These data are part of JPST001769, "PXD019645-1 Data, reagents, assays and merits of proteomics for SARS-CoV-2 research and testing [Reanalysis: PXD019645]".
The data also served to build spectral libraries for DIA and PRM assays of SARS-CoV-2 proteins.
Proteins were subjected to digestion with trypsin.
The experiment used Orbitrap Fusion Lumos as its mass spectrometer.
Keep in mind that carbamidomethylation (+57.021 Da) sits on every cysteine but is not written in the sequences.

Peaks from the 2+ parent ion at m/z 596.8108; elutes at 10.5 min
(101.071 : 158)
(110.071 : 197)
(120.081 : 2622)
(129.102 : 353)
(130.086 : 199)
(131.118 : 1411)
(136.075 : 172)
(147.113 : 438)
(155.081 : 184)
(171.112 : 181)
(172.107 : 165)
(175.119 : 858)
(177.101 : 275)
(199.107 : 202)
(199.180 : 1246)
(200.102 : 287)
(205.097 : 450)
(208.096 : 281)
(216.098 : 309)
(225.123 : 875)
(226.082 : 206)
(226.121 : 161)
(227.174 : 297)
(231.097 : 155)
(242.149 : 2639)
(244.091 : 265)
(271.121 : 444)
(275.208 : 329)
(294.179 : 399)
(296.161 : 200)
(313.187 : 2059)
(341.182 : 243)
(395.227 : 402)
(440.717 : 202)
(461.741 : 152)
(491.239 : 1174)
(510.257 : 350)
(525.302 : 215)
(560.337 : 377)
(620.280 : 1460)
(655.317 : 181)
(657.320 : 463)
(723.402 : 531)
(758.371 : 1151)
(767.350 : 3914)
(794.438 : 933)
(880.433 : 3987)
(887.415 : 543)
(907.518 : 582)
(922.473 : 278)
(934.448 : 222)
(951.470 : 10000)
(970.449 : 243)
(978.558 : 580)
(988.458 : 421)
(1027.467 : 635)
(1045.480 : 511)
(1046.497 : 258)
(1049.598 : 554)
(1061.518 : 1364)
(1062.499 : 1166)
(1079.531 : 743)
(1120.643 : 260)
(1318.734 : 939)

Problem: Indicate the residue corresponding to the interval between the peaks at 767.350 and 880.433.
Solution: Gap of 113.083 observed, consistent with residue mass 113.084 for leucine or isoleucine (L/I).

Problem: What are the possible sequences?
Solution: IQALFENAMR
Certainty: secure, 99%
Competing matches: -

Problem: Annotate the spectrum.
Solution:
- Imm-Q, 101.071
- Imm-F, 120.081
- internal QA-CO, 172.107
- y1, 175.119
- internal QA, 200.102
- internal EN-CO, 216.098
- b2-NH3, 225.123
- internal EN-H2O, 226.082
- b2, 242.149
- internal EN, 244.091
- b3-NH3, 296.161
- b3, 313.187
- y7^2, 440.717
- y4, 491.239
- y5, 620.280
- y6, 767.350
- y7, 880.433
- y8-NH3, 934.448
- y8, 951.470
- y9-H2O, 1061.518
- y9-NH3, 1062.499
- y9, 1079.531

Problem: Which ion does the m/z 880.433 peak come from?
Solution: m/z 880.433, ion y7, the last 7 residues (LFENAMR), charge 1+.

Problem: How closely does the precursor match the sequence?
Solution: Calculated m/z 596.8108 implies an error of 0.0 ppm.

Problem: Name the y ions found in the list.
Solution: y1, y4, y5, y6, y7, y8 and y9.

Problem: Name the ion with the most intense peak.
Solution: That peak, m/z 951.470, is y8: the last 8 residues (ALFENAMR), charge 1+.